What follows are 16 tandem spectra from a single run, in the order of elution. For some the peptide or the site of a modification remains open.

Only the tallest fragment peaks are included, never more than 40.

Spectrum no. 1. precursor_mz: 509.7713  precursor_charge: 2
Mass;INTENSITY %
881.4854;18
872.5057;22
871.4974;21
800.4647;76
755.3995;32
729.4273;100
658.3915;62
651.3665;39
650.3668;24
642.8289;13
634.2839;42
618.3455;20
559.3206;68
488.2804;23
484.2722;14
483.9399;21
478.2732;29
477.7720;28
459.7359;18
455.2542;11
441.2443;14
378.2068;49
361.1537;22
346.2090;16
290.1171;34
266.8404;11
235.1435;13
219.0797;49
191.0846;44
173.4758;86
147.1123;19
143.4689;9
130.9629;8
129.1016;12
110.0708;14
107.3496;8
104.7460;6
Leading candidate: M[+15.9949]AAAVAAAAQK 0.99
Bonds covered: 8 of 10
Explained peaks:
y1-18	129.1016
y1	147.1123
a2	191.0846
b2	219.0797
b3	290.1171
y3	346.2090
b4	361.1537
parent-64(2+)	477.7720
parent-64(2+) isotope	478.2732
y5	488.2804
y6	559.3206
y7	658.3915
y8	729.4273
y9	800.4647
y10	871.4974
y10 isotope	872.5057

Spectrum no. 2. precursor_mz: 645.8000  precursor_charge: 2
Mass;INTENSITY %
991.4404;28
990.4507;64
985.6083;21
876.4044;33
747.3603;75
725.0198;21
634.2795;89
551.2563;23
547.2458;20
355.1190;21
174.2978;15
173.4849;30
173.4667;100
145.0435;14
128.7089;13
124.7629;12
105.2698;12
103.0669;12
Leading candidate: ATQNEISGDEAR 0.90
Bonds covered: 5 of 11 | Source protein: Glutamate dehydrogenase (gdh1, B6K3S5)
Explained peaks:
y5	547.2458
y6	634.2795
y7	747.3603
y8	876.4044
y9	990.4507

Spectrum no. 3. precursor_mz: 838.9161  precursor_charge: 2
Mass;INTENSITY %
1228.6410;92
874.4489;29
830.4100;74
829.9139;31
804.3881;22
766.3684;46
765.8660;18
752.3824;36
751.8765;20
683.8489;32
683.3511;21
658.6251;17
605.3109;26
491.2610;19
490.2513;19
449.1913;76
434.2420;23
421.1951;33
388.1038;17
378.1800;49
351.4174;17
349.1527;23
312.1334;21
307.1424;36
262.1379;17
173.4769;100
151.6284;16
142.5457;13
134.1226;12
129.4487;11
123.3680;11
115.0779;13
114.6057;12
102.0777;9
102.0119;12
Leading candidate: SSHHPEKPTSVLDDK 0.99
Bonds covered: 7 of 14 | Source protein: Reticulon-like protein (rtn1, B6JZ25)
Explained peaks:
y2	262.1379
b3	312.1334
a4	421.1951
b4	449.1913
y4	490.2513
y12(2+)	683.3511
y12(2+) isotope	683.8489
y13(2+)	751.8765
y13(2+) isotope	752.3824
b14(2+)	765.8660
parent-18(2+)	829.9139
parent-17(2+)	830.4100
y8	874.4489
y11	1228.6410

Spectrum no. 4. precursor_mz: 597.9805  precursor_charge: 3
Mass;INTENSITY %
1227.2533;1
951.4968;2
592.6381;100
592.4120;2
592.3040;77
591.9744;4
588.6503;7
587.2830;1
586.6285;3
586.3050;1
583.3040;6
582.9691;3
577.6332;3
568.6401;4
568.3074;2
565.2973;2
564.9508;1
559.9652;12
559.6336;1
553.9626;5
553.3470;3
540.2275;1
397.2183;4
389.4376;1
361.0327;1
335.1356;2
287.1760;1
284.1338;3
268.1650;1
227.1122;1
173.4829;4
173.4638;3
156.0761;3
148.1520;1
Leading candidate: EGGLRNLLNFGHSIGHA 0.75
Explained peaks:
y2	227.1122
y3	284.1338
y4	397.2183
y11(2+)	583.3040
b11(2+)	586.3050
parent-18(3+)	591.9744
parent-17(3+)	592.3040
parent-17(3+) isotope	592.6381

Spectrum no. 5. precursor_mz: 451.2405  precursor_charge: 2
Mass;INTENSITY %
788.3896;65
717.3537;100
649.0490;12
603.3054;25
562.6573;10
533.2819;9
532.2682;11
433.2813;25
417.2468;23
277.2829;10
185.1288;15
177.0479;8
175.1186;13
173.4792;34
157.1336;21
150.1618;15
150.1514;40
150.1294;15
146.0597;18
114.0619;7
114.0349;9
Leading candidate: IANADIER 0.99
Bonds covered: 6 of 7 | Source protein: Elongation factor 3 (tef3, B6K119)
Explained peaks:
a2	157.1336
y1	175.1186
b2	185.1288
y3	417.2468
y4	532.2682
y5	603.3054
y6	717.3537
y7	788.3896

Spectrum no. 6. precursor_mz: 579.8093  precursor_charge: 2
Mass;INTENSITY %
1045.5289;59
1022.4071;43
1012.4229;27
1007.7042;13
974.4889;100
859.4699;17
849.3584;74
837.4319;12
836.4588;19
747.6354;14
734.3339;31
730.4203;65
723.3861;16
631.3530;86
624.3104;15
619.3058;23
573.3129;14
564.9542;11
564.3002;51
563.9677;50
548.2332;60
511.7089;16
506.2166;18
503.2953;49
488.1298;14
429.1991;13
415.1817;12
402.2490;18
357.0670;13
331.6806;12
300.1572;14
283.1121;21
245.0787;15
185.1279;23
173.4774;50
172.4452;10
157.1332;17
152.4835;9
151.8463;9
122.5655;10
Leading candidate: IADEVQTGVAR 0.99
Bonds covered: 7 of 10 | Source protein: Ornithine aminotransferase (car2, B6JVS7)
Explained peaks:
a2	157.1332
b2	185.1279
int DE	245.0787
b3	300.1572
y4	402.2490
int ADEV	415.1817
b4	429.1991
y5	503.2953
y6	631.3530
y7	730.4203
y8	859.4699
y9	974.4889
y10	1045.5289

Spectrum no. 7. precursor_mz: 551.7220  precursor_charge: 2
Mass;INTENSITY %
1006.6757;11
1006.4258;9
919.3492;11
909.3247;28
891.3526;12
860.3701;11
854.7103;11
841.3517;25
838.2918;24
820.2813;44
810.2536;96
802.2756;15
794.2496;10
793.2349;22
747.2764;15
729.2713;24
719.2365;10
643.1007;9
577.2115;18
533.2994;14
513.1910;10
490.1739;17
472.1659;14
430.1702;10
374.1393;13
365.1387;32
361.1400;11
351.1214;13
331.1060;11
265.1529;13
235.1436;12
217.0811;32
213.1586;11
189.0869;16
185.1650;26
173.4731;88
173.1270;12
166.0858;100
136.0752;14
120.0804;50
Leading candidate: SESGESC[+57.0215]TVF 0.99
Bonds covered: 6 of 9 | Source protein: RRM domain-containing protein (gar2, B6JV57)
Explained peaks:
immonium F	120.0804
y1	166.0858
a2	189.0869
b2	217.0811
y2	265.1529
b4	361.1400
b5-18	472.1659
b5	490.1739
b6	577.2115
b7-18	719.2365
b8-18	820.2813
b8	838.2918
b9-18	919.3492

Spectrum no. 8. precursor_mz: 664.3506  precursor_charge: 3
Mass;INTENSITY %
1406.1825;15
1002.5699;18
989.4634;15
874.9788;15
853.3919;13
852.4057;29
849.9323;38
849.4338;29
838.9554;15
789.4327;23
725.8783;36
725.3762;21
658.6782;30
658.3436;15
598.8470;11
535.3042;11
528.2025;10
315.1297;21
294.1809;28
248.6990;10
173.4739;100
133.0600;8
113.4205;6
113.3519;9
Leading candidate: N[+0.9840]QAVKPLLHHTLGDGDFK 0.55; or NQ[+0.9840]AVKPLLHHTLGDGDFK 0.25
Too few site-determining ions to place the modification firmly.
Explained peaks (first sequence):
y2	294.1809
b3	315.1297
parent-18(3+)	658.3436
parent-17(3+)	658.6782
y13(2+)	725.3762
y13(2+) isotope	725.8783
y14(2+)	789.4327
y15(2+)	838.9554
b16(2+)	849.4338
b16(2+) isotope	849.9323
y8	852.4057
y9	989.4634
b9	1002.5699

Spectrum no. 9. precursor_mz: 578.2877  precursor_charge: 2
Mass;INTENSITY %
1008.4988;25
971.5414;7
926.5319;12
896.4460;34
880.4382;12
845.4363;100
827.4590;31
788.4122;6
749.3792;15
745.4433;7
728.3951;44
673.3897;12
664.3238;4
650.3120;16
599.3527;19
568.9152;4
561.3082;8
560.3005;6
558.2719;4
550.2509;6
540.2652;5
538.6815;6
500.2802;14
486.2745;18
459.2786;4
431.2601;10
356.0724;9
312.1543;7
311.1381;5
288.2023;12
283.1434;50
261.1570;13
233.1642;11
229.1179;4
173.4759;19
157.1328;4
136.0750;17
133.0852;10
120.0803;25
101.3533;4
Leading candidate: FYGDLQ[+0.9840]GLNK 0.98
Bonds covered: 7 of 9 | Source protein: Phosphoglycerate mutase (gpm1, B6JZG9)
Explained peaks:
immonium F	120.0803
immonium Y	136.0750
int DL	229.1179
y2	261.1570
a2	283.1434
b2	311.1381
y4	431.2601
y5	560.3005
y6	673.3897
y7	788.4122
y8	845.4363
y9	1008.4988

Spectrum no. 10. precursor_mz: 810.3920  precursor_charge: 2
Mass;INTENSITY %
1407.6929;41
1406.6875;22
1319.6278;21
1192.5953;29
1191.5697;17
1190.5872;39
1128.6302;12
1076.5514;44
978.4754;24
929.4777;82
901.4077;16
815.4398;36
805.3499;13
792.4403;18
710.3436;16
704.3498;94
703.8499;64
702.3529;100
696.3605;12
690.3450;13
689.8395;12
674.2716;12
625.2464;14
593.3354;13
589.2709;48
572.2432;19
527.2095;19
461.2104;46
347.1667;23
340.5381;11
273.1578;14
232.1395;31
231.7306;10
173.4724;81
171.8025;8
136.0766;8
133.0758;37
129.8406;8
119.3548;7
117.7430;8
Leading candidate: ATGAENFNILQNN[+0.9840]GR 0.98
Bonds covered: 10 of 14 | Source protein: Adenosine 5'-monophosphoramidase (hnt1, B6K043)
Explained peaks:
y2	232.1395
y3	347.1667
y4	461.2104
b6-17	527.2095
y5-17	572.2432
y5	589.2709
b7-17	674.2716
y6	702.3529
b8	805.3499
y7	815.4398
b9-17	901.4077
y8	929.4777
y9	1076.5514
y10	1190.5872
y11	1319.6278

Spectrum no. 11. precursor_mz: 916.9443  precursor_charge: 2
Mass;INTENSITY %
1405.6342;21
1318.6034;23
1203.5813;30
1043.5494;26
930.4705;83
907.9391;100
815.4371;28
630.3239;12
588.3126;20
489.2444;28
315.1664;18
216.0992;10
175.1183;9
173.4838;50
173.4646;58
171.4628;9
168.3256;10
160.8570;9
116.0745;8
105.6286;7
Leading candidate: QSVLSDC[+57.0215]LN[+0.9840]NIVNAER 0.98
Bonds covered: 11 of 15
Explained peaks:
y1	175.1183
b2	216.0992
b3	315.1664
y4	489.2444
y5	588.3126
y7	815.4371
parent-18(2+)	907.9391
y8	930.4705
y9	1043.5494
y10	1203.5813
y11	1318.6034
y12	1405.6342

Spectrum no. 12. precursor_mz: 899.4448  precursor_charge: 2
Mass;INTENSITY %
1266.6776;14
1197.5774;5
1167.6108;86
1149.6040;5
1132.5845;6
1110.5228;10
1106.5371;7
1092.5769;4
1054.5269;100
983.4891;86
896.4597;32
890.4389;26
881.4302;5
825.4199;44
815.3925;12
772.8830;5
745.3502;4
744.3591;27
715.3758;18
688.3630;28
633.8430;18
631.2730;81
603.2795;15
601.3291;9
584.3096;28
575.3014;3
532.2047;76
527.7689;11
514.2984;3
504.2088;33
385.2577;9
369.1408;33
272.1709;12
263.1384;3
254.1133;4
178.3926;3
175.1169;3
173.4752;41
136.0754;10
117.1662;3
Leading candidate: VN[-17.0265]GDYVLASAHSSELPR 0.70
Explained peaks:
immonium Y	136.0754
y1	175.1169
b3	254.1133
int YV	263.1384
y2	272.1709
b4	369.1408
y3	385.2577
a5	504.2088
y4	514.2984
y10(2+)	527.7689
b5	532.2047
y11-18(2+)	575.3014
y11(2+)	584.3096
y5	601.3291
a6	603.2795
b6	631.2730
y12(2+)	633.8430
y6	688.3630
y13(2+)	715.3758
b7	744.3591
y14(2+)	772.8830
b8	815.3925
y7	825.4199
parent-18(2+)	890.4389
y8	896.4597
y9	983.4891
y10	1054.5269
b11	1110.5228
y11-18	1149.6040
y11	1167.6108
y12	1266.6776

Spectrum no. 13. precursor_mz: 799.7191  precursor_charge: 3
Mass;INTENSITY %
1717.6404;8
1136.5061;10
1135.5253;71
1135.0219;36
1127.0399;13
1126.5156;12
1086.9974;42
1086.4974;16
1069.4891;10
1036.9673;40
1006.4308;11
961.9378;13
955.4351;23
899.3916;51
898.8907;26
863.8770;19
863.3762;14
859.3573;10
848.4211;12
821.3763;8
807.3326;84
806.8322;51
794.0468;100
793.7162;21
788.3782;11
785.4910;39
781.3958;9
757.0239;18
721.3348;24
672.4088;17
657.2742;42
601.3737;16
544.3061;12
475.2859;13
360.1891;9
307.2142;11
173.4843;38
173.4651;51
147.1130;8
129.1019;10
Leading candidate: KPVYLAIPSDSGYFSC[+57.0215]DASGLK with a sodium ion in place of a proton (+21.982 Da); the site is not settled 0.90
Explained peaks:
y1-18	129.1019
y1	147.1130
b3-18	307.2142
int PVY	360.1891
y5	475.2859
b5	601.3737
y12(2+)	657.2742
b6	672.4088
y21(3+)	757.0239
b7	785.4910
parent-18(3+)	793.7162
parent-17(3+)	794.0468
y15(2+)	806.8322
y15(2+) isotope	807.3326
y8	859.3573
y16(2+)	863.3762
y16(2+) isotope	863.8770
y17(2+)	898.8907
y17(2+) isotope	899.3916
y18(2+)	955.4351
b17(2+)	961.9378
y9	1006.4308
y19(2+)	1036.9673
b20(2+)	1069.4891
y20(2+)	1086.4974
y21-17(2+)	1126.5156
y21(2+)	1135.0219
y21(2+) isotope	1135.5253

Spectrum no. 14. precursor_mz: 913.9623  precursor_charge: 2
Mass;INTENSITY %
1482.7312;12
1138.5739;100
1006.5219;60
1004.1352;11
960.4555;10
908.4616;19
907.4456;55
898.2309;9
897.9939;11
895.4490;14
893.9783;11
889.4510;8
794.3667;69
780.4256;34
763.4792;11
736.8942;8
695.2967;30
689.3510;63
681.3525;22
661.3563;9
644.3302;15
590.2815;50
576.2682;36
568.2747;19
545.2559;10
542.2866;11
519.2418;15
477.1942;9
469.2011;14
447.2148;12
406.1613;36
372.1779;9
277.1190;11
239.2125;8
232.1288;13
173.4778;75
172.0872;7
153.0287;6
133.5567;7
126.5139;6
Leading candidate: FEEIAVPEPGQGEVLVN 0.90
Bonds covered: 6 of 16 | Source protein: alcohol dehydrogenase (SJAG_01414, B6K422)
Explained peaks:
y2	232.1288
b2	277.1190
int EEI	372.1779
b3	406.1613
int PGQGE	469.2011
b4	519.2418
int PGQGEV	568.2747
b5	590.2815
a6	661.3563
b6	689.3510
y9-17	895.4490
y11	1138.5739

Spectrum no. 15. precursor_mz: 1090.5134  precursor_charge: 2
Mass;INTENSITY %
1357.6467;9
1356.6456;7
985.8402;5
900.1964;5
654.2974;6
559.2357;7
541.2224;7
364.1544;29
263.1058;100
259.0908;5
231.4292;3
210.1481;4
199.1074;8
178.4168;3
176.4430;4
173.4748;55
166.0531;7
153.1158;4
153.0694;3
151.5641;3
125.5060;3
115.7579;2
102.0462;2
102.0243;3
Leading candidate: EETQALIDATHFPTYVTPM[+15.9949] 0.90
Bonds covered: 6 of 18 | Source protein: Pyruvate decarboxylase (SJAG_02734, B6K115)
Explained peaks:
y1	166.0531
y2-64	199.1074
b2	259.0908
y2	263.1058
y3	364.1544
b5-18	541.2224
b5	559.2357
b12	1356.6456
b12 isotope	1357.6467

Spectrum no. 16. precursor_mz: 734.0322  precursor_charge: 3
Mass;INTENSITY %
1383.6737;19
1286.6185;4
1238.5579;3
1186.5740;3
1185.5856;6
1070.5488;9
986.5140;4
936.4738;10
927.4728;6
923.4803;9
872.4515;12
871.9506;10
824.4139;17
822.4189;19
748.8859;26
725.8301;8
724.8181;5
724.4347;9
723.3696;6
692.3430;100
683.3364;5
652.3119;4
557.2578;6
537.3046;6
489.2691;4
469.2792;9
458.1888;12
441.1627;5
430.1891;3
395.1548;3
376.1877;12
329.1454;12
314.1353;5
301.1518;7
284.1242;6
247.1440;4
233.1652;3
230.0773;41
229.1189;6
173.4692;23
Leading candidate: NN[+0.9840]VEVFLPTDFVTADKFDK 0.65; or N[+0.9840]NVEVFLPTDFVTADKFDK 0.35
Too few site-determining ions to place the modification firmly.
Source protein: Phosphoglycerate kinase (pgk1, B6K4U7)
Explained peaks (first sequence):
int VE	229.1189
b2	230.0773
int VF	247.1440
a3	301.1518
int PTD	314.1353
b3	329.1454
int EVF	376.1877
b4-17	441.1627
b4	458.1888
int EVFL	489.2691
y4	537.3046
b5	557.2578
y12-18(2+)	683.3364
y12(2+)	692.3430
y6	723.3696
y13(2+)	748.8859
y14(2+)	822.4189
y7	824.4139
y15(2+)	871.9506
y15(2+) isotope	872.4515
y8	923.4803
y16-18(2+)	927.4728
y16(2+)	936.4738
y9	1070.5488
y10	1185.5856
y11	1286.6185
y12	1383.6737

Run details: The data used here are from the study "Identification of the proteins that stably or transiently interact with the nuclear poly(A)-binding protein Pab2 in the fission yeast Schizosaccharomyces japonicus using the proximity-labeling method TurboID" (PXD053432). The sample is from Schizosaccharomyces japonicus. Cells lysed in RIPA buffer; biotinylated proteins captured on streptavidin beads, trypsin-digested, desalted on SOLAµ plates; label-free nanoLC-MS/MS (Easy-nLC 1200, 60-min C18 gradient) on Orbitrap Fusion; MaxQuant search. The sample was digested using trypsin. Instrument used: Orbitrap Fusion. Fragmentation used: HCD.